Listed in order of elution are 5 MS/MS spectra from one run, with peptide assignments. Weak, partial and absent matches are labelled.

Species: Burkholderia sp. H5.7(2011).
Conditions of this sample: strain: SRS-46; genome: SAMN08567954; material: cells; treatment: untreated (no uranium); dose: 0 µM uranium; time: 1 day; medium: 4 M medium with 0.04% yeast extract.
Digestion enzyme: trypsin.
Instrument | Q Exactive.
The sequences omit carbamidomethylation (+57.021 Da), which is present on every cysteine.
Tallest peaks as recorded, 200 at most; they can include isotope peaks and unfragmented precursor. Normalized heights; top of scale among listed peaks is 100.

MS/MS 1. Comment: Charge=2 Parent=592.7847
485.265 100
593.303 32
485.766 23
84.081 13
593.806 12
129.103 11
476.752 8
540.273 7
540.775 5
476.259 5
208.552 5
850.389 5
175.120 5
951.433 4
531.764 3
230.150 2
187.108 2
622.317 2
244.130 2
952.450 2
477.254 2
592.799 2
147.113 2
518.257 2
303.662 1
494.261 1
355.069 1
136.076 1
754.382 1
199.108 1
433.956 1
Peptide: no confident match
Observed mass: 1183.555 Da

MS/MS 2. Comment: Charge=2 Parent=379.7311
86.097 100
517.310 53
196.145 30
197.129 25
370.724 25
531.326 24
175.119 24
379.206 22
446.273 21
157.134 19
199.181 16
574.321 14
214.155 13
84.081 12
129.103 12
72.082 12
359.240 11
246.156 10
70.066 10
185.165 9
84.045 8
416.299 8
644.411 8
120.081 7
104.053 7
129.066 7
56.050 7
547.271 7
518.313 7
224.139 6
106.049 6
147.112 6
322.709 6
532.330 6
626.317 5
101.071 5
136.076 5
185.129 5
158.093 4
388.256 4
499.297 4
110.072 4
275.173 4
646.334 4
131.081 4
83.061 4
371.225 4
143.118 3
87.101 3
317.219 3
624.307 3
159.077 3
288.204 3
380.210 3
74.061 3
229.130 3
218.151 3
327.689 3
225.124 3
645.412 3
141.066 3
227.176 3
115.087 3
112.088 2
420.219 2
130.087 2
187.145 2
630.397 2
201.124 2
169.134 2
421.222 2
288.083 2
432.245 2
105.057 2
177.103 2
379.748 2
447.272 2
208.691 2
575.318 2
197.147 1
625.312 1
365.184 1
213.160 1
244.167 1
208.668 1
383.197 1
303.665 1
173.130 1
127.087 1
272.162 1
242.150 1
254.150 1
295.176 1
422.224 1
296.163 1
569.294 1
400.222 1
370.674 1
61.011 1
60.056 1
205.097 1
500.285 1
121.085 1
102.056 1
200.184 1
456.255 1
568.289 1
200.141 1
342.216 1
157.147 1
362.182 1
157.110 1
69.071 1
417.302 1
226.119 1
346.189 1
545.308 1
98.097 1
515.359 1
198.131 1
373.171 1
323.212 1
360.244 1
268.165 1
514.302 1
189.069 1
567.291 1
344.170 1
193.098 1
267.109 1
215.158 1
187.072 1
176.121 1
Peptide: no confident match
Observed mass: 757.448 Da

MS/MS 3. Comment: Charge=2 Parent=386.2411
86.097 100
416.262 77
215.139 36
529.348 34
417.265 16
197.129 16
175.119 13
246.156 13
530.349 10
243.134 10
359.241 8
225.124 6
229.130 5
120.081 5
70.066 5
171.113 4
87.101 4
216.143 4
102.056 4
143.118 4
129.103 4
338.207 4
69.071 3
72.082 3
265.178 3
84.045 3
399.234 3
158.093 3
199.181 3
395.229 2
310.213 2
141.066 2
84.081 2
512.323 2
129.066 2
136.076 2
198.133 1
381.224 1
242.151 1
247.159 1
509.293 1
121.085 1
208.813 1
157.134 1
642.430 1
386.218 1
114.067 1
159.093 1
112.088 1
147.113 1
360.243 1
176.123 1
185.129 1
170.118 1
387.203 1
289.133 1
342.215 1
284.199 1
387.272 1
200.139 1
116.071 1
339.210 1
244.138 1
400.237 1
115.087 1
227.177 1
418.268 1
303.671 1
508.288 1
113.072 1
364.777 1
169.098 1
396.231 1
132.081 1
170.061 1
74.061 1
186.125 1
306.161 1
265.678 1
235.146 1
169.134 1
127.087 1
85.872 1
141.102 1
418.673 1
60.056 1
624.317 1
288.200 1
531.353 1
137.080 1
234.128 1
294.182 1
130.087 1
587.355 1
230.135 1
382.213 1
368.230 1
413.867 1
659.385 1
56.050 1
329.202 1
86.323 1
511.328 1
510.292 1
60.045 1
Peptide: ELIGLAR, 95%
Elemental formula: C34H62N10O10
Theoretical neutral mass: 770.4650 Da
Error: +3.4 ppm
Cleavages seen: 6 of 6
Observed mass: 770.468 Da
Stretches of unproven order: none
Labelled peaks:
Imm-E-H2O: 84.045
Imm-L/I: 86.097
Imm-L/I isotope: 87.101
a1: 102.056
Imm-R-NH3: 112.088
IG-CO internal: 143.118
LA-CO internal: 157.134
y1-NH3: 158.093
IG internal: 171.113
y1: 175.119
y1 isotope: 176.123
LA internal: 185.129
LI-CO internal: 199.181
a2: 215.139
a2 isotope: 216.143
b2-H2O: 225.124
LI internal: 227.177
y2-NH3: 229.130
y2-NH3 isotope: 230.135
GLA internal: 242.151
b2: 243.134
b2 isotope: 244.138
y2: 246.156
y2 isotope: 247.159
y5++: 265.178
y5++ isotope: 265.678
LIG internal: 284.199
b3-H2O: 338.207
b3-H2O isotope: 339.210
y3-NH3: 342.215
y3: 359.241
y3 isotope: 360.243
b4-H2O: 395.229
b4-H2O isotope: 396.231
y4-NH3: 399.234
y4-NH3 isotope: 400.237
y4: 416.262
y4 isotope: 417.265
y4 2nd isotope: 418.268
y5-NH3: 512.323
y5: 529.348
y5 isotope: 530.349
y5 2nd isotope: 531.353
y6: 642.430

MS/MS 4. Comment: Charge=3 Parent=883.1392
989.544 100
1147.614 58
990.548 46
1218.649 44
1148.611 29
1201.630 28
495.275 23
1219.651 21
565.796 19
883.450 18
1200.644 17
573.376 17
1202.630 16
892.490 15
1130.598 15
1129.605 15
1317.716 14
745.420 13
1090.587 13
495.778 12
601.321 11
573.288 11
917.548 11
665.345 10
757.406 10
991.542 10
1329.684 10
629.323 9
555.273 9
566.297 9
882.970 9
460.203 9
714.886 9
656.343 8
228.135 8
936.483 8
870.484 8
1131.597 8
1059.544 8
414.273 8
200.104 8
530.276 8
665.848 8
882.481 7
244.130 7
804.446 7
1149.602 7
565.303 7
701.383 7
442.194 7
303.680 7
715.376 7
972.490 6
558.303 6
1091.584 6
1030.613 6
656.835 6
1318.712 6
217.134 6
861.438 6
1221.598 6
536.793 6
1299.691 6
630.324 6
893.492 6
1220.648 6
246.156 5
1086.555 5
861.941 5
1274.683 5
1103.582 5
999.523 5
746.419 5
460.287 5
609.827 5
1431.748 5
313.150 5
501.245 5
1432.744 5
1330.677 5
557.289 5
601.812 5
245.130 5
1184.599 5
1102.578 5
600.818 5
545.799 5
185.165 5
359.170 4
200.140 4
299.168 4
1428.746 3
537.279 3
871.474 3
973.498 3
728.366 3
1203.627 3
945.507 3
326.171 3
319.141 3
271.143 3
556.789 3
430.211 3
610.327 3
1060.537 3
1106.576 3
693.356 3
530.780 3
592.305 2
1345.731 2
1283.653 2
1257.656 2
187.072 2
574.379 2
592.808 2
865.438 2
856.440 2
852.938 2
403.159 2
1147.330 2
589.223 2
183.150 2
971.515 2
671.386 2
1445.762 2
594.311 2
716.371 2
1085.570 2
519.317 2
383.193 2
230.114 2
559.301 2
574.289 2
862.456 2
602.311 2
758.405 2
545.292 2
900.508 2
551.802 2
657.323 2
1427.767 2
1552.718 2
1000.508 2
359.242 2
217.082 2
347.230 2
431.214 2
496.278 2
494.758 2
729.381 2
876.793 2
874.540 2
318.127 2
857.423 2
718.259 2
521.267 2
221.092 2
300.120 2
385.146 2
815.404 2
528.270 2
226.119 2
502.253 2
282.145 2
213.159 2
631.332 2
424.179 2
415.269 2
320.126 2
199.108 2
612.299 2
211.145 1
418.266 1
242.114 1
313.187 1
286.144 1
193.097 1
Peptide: unassigned
Observed mass: 2646.396 Da
Several fragments fit a peptide of similar m/z: AATSELKPFNAAQVAGTPFGDLTIAR (3+, m/z 882.81): b3 244.130, y2 246.156, y3 359.242, b5 460.203, y4 460.287, b6 573.288, y5 573.376, b7 701.383, y7 745.420, y8 892.490, b9 945.507, y9 989.544, b10 1059.544, y10 1090.587, y11 1147.614, y12 1218.649, y13 1317.716, b13 1329.684, b14 1428.746

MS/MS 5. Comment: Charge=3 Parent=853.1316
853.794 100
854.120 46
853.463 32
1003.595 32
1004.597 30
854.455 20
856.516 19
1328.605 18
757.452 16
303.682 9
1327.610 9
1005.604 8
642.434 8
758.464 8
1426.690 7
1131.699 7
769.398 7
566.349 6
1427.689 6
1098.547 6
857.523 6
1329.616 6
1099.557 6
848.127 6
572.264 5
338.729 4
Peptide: no reliable match
Observed mass: 2556.373 Da